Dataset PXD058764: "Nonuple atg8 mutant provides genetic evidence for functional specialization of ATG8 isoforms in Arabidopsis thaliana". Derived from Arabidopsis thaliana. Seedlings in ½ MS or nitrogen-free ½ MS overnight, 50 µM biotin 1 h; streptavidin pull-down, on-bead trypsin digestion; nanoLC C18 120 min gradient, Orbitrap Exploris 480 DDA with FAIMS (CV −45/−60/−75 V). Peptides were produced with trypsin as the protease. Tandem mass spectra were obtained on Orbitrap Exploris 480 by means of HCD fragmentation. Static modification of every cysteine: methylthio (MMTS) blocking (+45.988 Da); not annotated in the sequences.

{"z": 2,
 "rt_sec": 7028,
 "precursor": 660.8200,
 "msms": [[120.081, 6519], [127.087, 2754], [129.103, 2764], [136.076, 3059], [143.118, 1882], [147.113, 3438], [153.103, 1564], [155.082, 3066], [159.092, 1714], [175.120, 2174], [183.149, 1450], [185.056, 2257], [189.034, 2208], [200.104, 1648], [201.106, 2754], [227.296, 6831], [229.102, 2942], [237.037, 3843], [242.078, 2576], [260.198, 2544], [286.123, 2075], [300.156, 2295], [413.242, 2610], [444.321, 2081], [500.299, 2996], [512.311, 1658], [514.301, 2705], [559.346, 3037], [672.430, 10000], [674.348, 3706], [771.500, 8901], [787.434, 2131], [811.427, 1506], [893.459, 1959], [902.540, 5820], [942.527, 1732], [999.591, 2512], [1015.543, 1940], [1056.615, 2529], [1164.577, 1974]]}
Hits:
#1 DCGPMVLDALIK (99%)
Calculated mass: 1319.6288 Da
Backbone bonds with an ion: 9 of 11
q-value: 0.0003
Measured neutral mass: 1319.625 Da
Residues whose order the peaks leave open: D1-C2, A9-L10
Peak labels: 129.103 -> y1-H2O; 147.113 -> y1; 237.037 -> a2; 260.198 -> y2; 286.123 -> internal GPM; 300.156 -> internal LDA; 413.242 -> internal LDAL; 444.321 -> y4; 500.299 -> y9++; 559.346 -> y5; 672.430 -> y6; 771.500 -> y7; 902.540 -> y8; 999.591 -> y9; 1056.615 -> y10